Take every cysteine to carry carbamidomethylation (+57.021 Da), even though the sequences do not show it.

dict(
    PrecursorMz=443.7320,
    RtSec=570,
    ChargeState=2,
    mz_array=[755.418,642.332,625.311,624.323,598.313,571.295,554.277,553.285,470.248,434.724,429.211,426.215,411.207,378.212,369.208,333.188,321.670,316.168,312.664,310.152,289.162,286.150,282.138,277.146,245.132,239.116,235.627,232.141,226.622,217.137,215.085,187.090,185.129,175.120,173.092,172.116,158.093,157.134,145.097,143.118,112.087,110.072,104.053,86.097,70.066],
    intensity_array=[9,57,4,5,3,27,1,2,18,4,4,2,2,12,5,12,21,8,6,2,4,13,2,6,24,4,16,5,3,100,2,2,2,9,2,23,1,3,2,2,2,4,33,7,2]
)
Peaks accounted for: y1 +R at 175.120 | y2 +G at 232.141 | y3 +T at 333.188 | y4 +H at 470.248 | y4++ at 235.627 | y5 +T at 571.295 | y5++ at 286.150 | y6 +A at 642.332 | y6++ at 321.670 | y7 +L at 755.418 | y7++ at 378.212 | b2 +ML at 245.132 | b3 +A at 316.168 | b5 +TH at 554.277 | y1-NH3 at 158.093 | y4-H2O++ at 226.622 | y5-H2O at 553.285 | y5-H2O++ at 277.146 | y6-H2O at 624.323 | y6-NH3 at 625.311 | y6-H2O++ at 312.664 | y7-H2O++ at 369.208 | a2 at 217.137 | parent-H2O++ at 434.724 | internal AT-CO at 145.097 | internal LA-CO at 157.134 | internal AT at 173.092 | internal LA at 185.129 | internal TH at 239.116 | internal ATH at 310.152 | Imm-L/I at 86.097 | Imm-M at 104.053 | Imm-H at 110.072 | Imm-R-NH3 at 112.087
Peptide call: MLATHTGR
Match confidence: firm
PTMs: none; Formula: C36H63N13O11S; Intensity explained: 90%; Cleavages seen: 7 of 7; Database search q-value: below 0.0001; Protein: ATP-dependent Clp protease proteolytic subunit (clpP, Q0RPH2); Residues: 177-184; Taxon: Frankia alni; Neutral mass: 885.449 Da

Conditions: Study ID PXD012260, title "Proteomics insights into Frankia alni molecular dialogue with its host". The sample derives from Frankia alni ACN14a. Sample conditions: strain: ACN14a. The peptides result from digestion with trypsin. Recorded on Q Exactive.